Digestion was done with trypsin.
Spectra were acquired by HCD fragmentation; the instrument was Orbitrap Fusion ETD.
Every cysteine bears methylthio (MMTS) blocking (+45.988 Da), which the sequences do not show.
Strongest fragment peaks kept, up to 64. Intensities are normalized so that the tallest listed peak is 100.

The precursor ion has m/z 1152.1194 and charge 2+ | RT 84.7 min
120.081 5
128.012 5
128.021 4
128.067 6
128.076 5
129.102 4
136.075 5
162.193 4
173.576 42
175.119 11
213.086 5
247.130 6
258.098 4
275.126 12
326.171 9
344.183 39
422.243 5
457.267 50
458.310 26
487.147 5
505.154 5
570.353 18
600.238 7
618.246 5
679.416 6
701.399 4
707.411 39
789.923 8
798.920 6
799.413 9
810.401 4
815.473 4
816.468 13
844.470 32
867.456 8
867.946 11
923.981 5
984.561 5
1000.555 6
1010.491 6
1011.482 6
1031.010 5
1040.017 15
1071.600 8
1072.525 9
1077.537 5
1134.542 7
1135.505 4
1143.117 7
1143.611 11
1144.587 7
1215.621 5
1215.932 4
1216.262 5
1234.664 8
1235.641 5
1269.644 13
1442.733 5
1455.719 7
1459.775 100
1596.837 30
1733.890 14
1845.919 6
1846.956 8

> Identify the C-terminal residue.
Arginine (R)

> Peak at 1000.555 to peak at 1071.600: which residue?
The observed gap, 71.045, agrees with the residue mass of alanine (A), 71.037.

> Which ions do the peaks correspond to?
| m/z | ion |
|---|---|
| 1459.775 | y12 |
| 457.267 | b4 |
| 707.411 | b6 |
| 344.183 | b3 |
| 844.470 | b7 |
| 1596.837 | y13 |
| 458.310 | y4 |
| 570.353 | b5 |
| 1733.890 | y14 |
| 275.126 | HH internal |
| 1143.611 | precursor-NH3 2+ |
| 175.119 | y1 |
| 326.171 | b3-H2O |
| 1846.956 | y15 |
| 867.456 | y14 2+ |
| 789.923 | y13-H2O 2+ |
| 1071.600 | y9 |
| 1234.664 | y10 |
| 1143.117 | precursor-H2O 2+ |
| 798.920 | y13 2+ |
| 247.130 | HH-CO internal |
| 1000.555 | y8 |
| 1845.919 | b15 |
| 679.416 | a6 |
| 1215.621 | b10-NH3 |
| 213.086 | b2-H2O |
| 923.981 | y15 2+ |
| 136.075 | Imm-Y |
| 1442.733 | y12-NH3 |
| 701.399 | y6 |

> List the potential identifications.
[Acetyl]-STLLIHHPQYAWLQDLGLR
Chance of being right: 99%
Alternative assignments: nothing close

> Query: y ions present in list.
y1, y4, y6, y8, y9, y10, y12, y13, y14 and y15.

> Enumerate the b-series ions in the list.
b3, b4, b5, b6, b7 and b15.

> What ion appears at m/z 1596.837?
The peak at m/z 1596.837 comes from y13, that is, the last 13 residues (HPQYAWLQDLGLR), charge 1+.